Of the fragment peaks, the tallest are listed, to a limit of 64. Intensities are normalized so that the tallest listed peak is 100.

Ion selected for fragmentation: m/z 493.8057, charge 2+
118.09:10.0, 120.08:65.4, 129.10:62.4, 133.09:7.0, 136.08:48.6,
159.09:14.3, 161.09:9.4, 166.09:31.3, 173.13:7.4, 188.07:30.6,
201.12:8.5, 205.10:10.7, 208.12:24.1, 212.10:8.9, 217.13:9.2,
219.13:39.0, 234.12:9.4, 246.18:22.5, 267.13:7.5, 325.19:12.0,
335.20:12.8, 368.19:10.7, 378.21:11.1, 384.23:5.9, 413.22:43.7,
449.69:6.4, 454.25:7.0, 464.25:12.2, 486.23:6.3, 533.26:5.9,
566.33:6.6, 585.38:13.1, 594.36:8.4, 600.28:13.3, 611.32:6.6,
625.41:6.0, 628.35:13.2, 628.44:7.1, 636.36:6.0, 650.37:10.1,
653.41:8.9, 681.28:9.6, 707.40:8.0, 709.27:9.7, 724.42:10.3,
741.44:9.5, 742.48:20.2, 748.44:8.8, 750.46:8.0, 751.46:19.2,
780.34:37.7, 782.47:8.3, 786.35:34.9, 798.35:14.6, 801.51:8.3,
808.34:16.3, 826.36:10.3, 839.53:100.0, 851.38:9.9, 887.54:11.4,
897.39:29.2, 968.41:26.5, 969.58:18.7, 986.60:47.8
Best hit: FPNGVLIKV
Confidence in the match: 99%
PTMs: none
Chemical formula: C48H79N11O11
Protein's organism: Homo sapiens
Residues whose order the peaks leave open: G4-L6
Peak assignments:
m/z 118.09: y1
m/z 120.08: imm F
m/z 217.13: a2
m/z 246.18: y2
m/z 368.19: internal PNGV
m/z 384.23: internal NGVL
m/z 594.36: internal PNGVLI
m/z 611.32: b6-NH3
m/z 628.35: b6
m/z 628.44: y6
m/z 742.48: y7
m/z 839.53: y8
m/z 986.60: p

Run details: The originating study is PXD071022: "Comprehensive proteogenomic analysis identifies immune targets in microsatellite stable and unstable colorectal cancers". Source organism: Homo sapiens. Sample conditions: material: primary tumor tissue (colon); clinical group: colorectal adenocarcinoma; extract: HLA class I peptides (W6/32 immunoprecipitation). There was no protease digestion in this experiment. Measured on Orbitrap Ascend.